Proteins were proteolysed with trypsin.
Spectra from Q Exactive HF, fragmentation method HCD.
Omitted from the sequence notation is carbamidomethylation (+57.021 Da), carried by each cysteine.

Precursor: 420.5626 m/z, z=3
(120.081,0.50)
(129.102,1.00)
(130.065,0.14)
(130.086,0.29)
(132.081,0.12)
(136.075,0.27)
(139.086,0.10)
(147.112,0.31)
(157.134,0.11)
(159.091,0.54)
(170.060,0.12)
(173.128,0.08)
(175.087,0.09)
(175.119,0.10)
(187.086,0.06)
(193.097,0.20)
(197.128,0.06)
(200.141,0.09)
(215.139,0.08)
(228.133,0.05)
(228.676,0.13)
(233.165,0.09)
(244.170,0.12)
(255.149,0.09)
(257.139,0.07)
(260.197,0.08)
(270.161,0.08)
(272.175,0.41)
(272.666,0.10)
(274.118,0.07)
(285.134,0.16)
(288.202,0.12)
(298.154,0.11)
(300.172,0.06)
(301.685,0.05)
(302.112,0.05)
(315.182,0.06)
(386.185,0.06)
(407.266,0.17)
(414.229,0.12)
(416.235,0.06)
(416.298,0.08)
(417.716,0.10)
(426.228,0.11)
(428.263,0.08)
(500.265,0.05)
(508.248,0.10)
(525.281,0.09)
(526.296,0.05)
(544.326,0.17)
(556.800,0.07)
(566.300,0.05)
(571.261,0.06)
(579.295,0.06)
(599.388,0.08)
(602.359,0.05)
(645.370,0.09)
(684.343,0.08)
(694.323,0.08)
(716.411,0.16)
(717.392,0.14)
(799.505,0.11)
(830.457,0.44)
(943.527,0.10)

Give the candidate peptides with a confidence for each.
KDWLDDAKLR
Confidence: 0.98
Runners-up: n/a

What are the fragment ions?
159.091 W immonium | 175.119 y1+ | 200.141 y3-NH3++ | 244.170 y4++ | 288.202 y2+ | 301.685 y5++ | 416.298 y3+ | 500.265 y8-NH3++ | 525.281 b4-H2O+ | 566.300 y9++ | 602.359 y5+ | 717.392 y6+ | 830.457 y7+